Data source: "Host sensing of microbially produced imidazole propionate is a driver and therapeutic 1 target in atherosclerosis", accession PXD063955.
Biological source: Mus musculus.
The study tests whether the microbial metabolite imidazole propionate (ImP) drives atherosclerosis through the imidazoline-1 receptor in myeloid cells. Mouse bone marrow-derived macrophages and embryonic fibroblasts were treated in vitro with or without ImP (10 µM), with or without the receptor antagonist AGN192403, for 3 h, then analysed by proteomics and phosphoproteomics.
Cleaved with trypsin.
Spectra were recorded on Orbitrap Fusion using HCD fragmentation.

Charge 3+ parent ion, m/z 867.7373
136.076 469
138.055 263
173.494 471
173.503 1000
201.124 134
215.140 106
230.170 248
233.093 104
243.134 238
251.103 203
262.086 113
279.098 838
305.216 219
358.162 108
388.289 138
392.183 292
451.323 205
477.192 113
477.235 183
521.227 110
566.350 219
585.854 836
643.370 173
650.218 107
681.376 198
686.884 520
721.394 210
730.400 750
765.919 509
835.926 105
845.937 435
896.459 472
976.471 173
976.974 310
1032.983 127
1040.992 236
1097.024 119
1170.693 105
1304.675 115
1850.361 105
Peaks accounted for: 451.323 is y1 +K[TMTpro], 566.350 is y2 +D, 681.376 is y3 +D, 1170.693 is y5 +GK[TMTpro], 585.854 is y5 2+, 643.370 is y6 2+ +D, 686.884 is y7 2+ +S, 730.400 is y8 2+ +S, 765.919 is y9 2+ +A, 845.937 is y10 2+ +C[Carbamidomethyl], 896.459 is y11 2+ +T, 976.471 is y12 2+ +C[Carbamidomethyl], 1040.992 is y13 2+ +E, 279.098 is b2 +YD, 392.183 is b3 +L, 521.227 is b4 +E, 721.394 is y8-H2O 2+, 251.103 is a2, 215.140 is LE-CO internal, 243.134 is LE internal, 262.086 is C[Carbamidomethyl]T internal, 358.162 is DLE internal, 136.076 is imm Y, 305.216 is cleaved tag, 976.974 is y12 2+ iso1
Top hit: YDLEEC[Carbamidomethyl]TC[Carbamidomethyl]ASSDGK[TMTpro]DDK[TMTpro]
Reliability: 99%
Mass error: +1.3 ppm
Intensity explained: 71%
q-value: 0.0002
Source protein: Disintegrin and metalloproteinase domain-containing protein 10 (Adam10, O35598)
Species: Mus musculus